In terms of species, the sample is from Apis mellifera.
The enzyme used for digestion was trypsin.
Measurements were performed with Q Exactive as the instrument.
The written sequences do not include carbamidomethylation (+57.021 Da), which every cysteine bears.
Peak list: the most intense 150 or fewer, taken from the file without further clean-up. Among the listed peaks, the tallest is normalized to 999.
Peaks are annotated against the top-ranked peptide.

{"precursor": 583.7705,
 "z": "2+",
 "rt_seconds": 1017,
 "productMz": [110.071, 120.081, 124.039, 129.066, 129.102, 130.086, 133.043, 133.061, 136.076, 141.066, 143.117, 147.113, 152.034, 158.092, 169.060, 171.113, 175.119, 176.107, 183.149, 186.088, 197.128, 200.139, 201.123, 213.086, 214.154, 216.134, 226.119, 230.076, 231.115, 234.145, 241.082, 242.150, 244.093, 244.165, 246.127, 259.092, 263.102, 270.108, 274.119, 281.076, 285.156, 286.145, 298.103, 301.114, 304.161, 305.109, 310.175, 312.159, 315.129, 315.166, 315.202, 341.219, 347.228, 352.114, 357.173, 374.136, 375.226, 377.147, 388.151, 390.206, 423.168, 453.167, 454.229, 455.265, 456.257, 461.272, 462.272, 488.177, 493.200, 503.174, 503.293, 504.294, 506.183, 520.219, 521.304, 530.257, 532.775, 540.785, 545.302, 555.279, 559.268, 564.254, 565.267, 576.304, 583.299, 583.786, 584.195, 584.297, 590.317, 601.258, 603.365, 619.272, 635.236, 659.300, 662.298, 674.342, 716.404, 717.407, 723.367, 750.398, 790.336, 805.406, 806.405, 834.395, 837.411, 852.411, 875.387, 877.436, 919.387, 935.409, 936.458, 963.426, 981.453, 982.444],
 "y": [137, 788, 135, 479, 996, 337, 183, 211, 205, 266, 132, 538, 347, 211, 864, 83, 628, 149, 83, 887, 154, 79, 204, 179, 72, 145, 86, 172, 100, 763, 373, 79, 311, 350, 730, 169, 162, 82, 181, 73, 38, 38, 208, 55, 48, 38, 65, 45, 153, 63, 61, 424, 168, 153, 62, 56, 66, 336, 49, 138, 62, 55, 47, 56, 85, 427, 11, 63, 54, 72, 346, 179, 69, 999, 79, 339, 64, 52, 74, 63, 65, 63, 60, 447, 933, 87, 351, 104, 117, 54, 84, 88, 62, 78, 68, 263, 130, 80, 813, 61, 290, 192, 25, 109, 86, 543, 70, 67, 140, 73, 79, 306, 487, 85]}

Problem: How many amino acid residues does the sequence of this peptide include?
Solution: The peptide is 10 residues long.

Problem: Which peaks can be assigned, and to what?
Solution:
- 147.113: y1 +K
- 234.145: y2 +S
- 347.228: y3 +I
- 461.272: y4 +N
- 576.304: y5 +D
- 723.367: y6 +F
- 852.411: y7 +E
- 981.453: y8 +E
- 186.088: b2 +GQ
- 315.129: b3 +E
- 129.102: y1-H2O
- 130.086: y1-NH3
- 216.134: y2-H2O
- 559.268: y5-NH3
- 834.395: y7-H2O
- 169.060: b2-NH3
- 298.103: b3-NH3
- 158.092: a2
- 315.166: internal NIS
- 377.147: internal FDN
- 120.081: imm F
- 462.272: y4+i

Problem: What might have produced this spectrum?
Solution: GQEEFDNISK
Chance of being right: 99%
Likely interfering peptide: FTEMEPEER, charge 2, m/z 584.25; its peaks: y1 175.119, y2 304.161, y4 530.257, y5 659.300, y6 790.336, y7 919.387